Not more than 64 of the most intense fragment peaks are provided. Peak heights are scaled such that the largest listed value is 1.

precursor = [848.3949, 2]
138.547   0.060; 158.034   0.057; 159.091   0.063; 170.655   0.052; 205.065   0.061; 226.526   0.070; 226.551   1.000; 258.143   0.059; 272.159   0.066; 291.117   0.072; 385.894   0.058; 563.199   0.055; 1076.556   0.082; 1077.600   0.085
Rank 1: GM(+15.99)WSAASIC(+57.02)LDNGVAK - low
Annotated peaks:
y10	1076.556
b2	205.065
imm. W	159.091

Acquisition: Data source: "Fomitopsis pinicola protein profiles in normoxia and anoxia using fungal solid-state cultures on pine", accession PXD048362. Sampled organism(s): Fomitopsis pinicola. Cleaved with trypsin. Spectrometer: Orbitrap Exploris 480.